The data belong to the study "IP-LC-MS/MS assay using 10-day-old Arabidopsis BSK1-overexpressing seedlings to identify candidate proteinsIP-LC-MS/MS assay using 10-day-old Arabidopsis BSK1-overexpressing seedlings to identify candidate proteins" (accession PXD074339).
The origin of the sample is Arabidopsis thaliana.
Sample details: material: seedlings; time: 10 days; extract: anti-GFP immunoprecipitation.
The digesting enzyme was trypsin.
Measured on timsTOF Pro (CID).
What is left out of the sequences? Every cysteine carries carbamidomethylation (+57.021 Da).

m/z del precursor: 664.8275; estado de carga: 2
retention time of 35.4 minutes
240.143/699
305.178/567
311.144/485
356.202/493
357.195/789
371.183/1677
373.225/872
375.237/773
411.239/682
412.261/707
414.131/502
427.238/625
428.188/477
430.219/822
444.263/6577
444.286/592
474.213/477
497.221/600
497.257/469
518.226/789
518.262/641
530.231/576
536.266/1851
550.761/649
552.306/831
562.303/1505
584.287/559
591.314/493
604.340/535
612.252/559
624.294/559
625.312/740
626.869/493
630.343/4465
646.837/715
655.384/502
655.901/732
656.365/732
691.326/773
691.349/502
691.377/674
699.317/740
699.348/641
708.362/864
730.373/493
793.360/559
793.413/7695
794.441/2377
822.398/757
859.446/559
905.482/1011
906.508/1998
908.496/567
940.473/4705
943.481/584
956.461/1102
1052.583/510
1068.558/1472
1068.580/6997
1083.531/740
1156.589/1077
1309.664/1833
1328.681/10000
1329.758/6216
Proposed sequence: MEKFYWAPTR
Probability correct: 99%
Precursor mass error: +1.6 ppm
Stretches of unproven order: M1-E2, P8-R10
Peak assignments: 356.20 = y3-NH3; 371.18 = b3-H2O; 373.23 = y3; 427.24 = y4-NH3; 444.26 = y4; 497.22 = internal FYW; 536.27 = b4; 630.34 = y5; 699.32 = b5; 793.41 = y6; 940.47 = y7; 956.46 = b7; 1068.56 = y8